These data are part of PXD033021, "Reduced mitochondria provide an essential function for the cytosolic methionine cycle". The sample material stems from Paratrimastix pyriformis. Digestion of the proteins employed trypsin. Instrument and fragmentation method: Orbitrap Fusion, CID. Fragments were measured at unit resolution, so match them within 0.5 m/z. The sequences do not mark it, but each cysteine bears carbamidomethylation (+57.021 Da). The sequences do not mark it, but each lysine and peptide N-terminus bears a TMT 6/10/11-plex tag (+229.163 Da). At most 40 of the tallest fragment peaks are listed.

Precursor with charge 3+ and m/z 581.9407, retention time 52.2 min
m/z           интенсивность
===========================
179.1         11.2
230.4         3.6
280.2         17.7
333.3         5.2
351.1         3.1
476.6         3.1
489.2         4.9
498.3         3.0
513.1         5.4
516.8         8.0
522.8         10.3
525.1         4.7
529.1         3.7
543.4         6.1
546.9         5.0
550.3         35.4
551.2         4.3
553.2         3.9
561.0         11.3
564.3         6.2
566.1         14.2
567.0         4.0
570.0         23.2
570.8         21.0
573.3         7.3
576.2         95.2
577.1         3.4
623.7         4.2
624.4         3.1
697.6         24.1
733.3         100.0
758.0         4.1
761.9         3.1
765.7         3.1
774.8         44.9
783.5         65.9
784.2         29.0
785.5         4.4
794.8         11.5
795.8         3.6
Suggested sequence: HLNATNDHNFATC, almost certain, 99%
Modified residues: only the fixed ones; Chemical formula: C70[13C]4H111N22[15N]O24S; Error: +0.3 ppm; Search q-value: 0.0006; Protein match: Glucosamine-6-phosphate deaminase (PAPYR_5649, A0ABQ8UHG3); Protein positions: 441-453; Organism: Paratrimastix pyriformis; Measured neutral mass: 1742.800 Da; Order not shown by the fragments: H1-F10
Fragment ions:
b11++: 733.3
b12++: 783.5
b12-H2O++ or b12-NH3++: 774.8
b10++: 697.6
y2: 280.2
y1: 179.1
b12+++: 522.8
y3: 351.1